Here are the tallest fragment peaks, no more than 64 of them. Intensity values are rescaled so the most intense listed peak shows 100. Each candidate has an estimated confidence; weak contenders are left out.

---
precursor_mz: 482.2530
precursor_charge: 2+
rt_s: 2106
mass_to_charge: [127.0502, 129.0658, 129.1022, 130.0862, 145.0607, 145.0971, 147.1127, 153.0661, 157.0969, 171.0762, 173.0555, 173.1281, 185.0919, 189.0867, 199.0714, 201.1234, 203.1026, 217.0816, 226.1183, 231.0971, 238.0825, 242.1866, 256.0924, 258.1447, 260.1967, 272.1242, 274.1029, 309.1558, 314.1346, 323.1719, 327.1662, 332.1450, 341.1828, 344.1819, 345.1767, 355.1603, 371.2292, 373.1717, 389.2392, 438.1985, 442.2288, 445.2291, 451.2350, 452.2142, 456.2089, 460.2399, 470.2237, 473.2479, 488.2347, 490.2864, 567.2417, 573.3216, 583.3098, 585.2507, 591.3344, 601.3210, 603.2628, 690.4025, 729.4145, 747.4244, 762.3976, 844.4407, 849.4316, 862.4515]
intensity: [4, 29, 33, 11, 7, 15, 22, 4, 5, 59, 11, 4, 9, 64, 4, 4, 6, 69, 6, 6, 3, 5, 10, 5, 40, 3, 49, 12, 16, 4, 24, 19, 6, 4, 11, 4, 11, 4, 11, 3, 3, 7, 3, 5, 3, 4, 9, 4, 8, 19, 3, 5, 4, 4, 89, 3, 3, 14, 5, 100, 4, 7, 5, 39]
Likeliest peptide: TDGVTTELK (confidence 0.99)
Mods: none
Chemical formula: C40H70N10O17
Calculated mass: 962.4920 Da
Matched intensity: 77%
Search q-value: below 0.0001
Protein match: SWI/SNF-related matrix-associated actin-dependent regulator of chromatin subfamily E member 1-like isoform X1 (LOC113500358, A0A7E5W8B8)
Peak labels:
ion	m/z
y1-H2O	129.1022
y1-NH3	130.0862
internal DG-CO	145.0607
y1	147.1127
internal GV	157.0969
internal DG	173.0555
internal VT-CO	173.1281
internal TT-H2O	185.0919
a2	189.0867
b2-H2O	199.0714
internal VT	201.1234
internal TT	203.1026
b2	217.0816
internal TE	231.0971
y2-H2O	242.1866
b3-H2O	256.0924
internal GVT	258.1447
y2	260.1967
internal DGV	272.1242
b3	274.1029
internal TTE-H2O	314.1346
internal TTE	332.1450
internal TEL	344.1819
a4	345.1767
b4-H2O	355.1603
y3-H2O	371.2292
b4	373.1717
y3	389.2392
internal TTEL	445.2291
b5-H2O	456.2089
precursor-H2O 2+	473.2479
y4	490.2864
y5-H2O	573.3216
y5	591.3344
y6	690.4025
y7-H2O	729.4145
y7	747.4244
y8-H2O	844.4407
y8	862.4515

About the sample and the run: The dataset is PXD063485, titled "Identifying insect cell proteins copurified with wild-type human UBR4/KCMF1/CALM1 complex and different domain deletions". Origin (species): Trichoplusia ni. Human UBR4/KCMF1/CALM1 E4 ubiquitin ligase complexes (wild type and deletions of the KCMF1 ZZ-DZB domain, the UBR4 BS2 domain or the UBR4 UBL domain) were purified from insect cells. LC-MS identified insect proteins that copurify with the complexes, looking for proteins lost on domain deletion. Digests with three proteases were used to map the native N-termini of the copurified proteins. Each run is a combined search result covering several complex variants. Sample conditions: strain: High Five cells; material: purified recombinant human UBR4/KCMF1/CALM1 complex with copurified insect proteins; extract: HisTrap affinity and size-exclusion purification. For digestion, trypsin was used. Spectra were recorded on Orbitrap Exploris 480 using HCD fragmentation.